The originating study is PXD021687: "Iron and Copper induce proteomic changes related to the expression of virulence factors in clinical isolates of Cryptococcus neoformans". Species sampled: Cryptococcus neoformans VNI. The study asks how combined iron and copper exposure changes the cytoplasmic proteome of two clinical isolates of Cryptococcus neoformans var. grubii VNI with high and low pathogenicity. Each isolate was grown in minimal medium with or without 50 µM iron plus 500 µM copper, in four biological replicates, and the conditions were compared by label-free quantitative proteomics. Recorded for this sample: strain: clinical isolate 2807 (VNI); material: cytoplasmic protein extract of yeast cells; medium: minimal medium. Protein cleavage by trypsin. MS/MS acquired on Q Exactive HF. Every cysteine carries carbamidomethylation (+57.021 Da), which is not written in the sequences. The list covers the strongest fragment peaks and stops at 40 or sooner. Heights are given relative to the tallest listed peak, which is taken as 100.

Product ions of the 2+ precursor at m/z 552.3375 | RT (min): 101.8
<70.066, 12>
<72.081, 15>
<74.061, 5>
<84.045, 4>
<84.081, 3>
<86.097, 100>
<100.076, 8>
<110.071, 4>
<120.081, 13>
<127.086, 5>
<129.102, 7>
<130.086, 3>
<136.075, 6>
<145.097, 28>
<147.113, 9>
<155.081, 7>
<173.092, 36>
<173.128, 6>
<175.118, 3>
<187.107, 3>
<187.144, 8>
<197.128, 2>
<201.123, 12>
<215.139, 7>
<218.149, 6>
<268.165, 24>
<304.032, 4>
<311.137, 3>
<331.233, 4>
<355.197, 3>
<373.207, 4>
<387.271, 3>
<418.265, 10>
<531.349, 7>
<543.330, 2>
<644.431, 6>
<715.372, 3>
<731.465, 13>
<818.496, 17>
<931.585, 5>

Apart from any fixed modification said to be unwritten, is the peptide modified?
None.

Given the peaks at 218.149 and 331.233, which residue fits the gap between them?
Difference 113.084, in line with leucine or isoleucine (L/I) (residue mass 113.084).

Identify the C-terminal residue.
Lysine, i.e. K.

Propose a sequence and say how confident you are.
ATLSSLLSLAK (secure)

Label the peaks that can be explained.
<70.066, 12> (n/a)
<72.081, 15> (n/a)
<74.061, 5> (imm. T)
<84.045, 4> (n/a)
<84.081, 3> (imm. K-NH3)
<86.097, 100> (imm. L/I)
<100.076, 8> (n/a)
<110.071, 4> (n/a)
<120.081, 13> (n/a)
<127.086, 5> (n/a)
<129.102, 7> (y1-H2O)
<130.086, 3> (y1-NH3)
<136.075, 6> (n/a)
<145.097, 28> (a2)
<147.113, 9> (y1)
<155.081, 7> (b2-H2O)
<173.092, 36> (b2)
<173.128, 6> (n/a)
<175.118, 3> (n/a)
<187.107, 3> (n/a)
<187.144, 8> (internal-TL-CO)
<197.128, 2> (internal-TL-H2O)
<201.123, 12> (y2-NH3)
<215.139, 7> (internal-TL)
<218.149, 6> (y2)
<268.165, 24> (b3-H2O)
<304.032, 4> (n/a)
<311.137, 3> (n/a)
<331.233, 4> (y3)
<355.197, 3> (b4-H2O)
<373.207, 4> (b4)
<387.271, 3> (n/a)
<418.265, 10> (y4)
<531.349, 7> (y5)
<543.330, 2> (precursor-H2O++)
<644.431, 6> (y6)
<715.372, 3> (n/a)
<731.465, 13> (y7)
<818.496, 17> (y8)
<931.585, 5> (y9)

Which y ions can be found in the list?
y1, y2, y3, y4, y5, y6, y7, y8 and y9.